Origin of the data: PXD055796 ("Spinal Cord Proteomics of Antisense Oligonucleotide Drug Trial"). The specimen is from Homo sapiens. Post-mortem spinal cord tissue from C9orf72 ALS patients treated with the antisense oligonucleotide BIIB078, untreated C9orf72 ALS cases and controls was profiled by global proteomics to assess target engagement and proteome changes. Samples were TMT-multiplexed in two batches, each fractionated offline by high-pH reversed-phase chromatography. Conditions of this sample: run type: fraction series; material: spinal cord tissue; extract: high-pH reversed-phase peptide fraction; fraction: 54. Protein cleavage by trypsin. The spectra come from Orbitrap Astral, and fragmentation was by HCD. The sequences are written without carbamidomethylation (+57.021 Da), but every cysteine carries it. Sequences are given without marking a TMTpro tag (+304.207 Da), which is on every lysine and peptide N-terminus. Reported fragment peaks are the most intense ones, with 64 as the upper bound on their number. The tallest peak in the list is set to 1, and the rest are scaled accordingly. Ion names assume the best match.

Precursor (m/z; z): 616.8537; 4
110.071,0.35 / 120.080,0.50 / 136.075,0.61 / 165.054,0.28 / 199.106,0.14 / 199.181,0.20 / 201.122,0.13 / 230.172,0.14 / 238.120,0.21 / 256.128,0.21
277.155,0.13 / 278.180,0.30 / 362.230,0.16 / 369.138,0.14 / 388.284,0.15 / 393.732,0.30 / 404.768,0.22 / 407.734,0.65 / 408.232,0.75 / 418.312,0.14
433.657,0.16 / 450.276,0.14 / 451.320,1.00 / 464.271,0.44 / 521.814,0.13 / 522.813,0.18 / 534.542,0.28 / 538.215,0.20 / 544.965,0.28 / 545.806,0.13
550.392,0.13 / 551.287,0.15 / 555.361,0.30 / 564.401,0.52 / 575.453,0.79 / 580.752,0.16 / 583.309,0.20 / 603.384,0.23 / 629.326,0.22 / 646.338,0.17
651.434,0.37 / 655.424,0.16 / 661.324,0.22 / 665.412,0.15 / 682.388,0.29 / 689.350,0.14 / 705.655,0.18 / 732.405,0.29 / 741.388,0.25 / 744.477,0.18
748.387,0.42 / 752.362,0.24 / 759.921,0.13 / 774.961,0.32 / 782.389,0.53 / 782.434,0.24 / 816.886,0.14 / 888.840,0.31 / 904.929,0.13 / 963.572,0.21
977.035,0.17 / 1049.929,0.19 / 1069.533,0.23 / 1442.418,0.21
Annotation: immonium H = 110.071 | immonium F = 120.080 | immonium Y = 136.075 | int PTG-H2O = 238.120 | int PTG = 256.128 | b2++ = 278.180 | b4++ = 407.734 | y1 = 451.320 | b5++ = 464.271 | b6++ = 545.806 | b2 = 555.361 | y2 = 564.401 | y3 = 651.434 | b10++ = 759.921
Likeliest peptide: IHVCLYFIAPTGHSLK, 0.99
Elemental formula: C103[13C]14H184N24[15N]4O27S
Mass error: -4.1 ppm
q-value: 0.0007
From protein: Septin-6 (SEPTIN6, Q14141)
Species: Homo sapiens
Neutral mass: 2463.386 Da
Residues the ladder does not order: I1-H2, V3-C4, F7-P10, T11-H13